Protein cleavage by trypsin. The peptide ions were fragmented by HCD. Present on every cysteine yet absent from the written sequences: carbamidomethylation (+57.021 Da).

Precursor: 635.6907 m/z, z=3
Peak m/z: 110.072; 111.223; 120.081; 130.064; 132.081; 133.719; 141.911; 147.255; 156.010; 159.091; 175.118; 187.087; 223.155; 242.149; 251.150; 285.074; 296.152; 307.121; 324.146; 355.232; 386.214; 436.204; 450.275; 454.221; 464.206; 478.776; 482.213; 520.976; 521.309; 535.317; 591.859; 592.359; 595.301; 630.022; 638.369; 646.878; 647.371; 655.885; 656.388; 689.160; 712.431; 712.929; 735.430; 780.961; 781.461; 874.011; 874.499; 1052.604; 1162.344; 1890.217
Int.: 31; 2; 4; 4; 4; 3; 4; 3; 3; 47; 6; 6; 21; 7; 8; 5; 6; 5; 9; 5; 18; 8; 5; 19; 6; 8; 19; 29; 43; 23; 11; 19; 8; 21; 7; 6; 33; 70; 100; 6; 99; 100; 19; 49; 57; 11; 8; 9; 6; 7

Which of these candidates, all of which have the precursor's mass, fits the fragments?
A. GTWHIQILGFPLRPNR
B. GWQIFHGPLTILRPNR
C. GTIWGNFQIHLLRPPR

A fits best. Compare the matched b and y ions: 11 for A, 2 for B and 2 for C.

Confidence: 99%
Fragment annotation:
175.118  y1
386.214  y3
478.776  y8 2+
535.317  y9 2+
591.859  y10 2+
655.885  y11 2+
712.431  y12 2+
780.961  y13 2+
520.976  y13 3+
874.011  y14 2+
482.213  b4
595.301  b5
638.369  y5-NH3
735.430  y6-NH3
1052.604  y9-NH3
647.371  y11-NH3 2+
464.206  b4-H2O
454.221  a4
630.022  parent-NH3 3+
223.155  HI-CO internal
242.149  IQ internal
251.150  HI internal
296.152  WH-CO internal
324.146  WH internal
355.232  IQI internal
110.072  Imm-H
120.081  Imm-F
159.091  Imm-W
521.309  y13 3+ 13C
656.388  y11 2+ 13C
712.929  y12 2+ 13C
781.461  y13 2+ 13C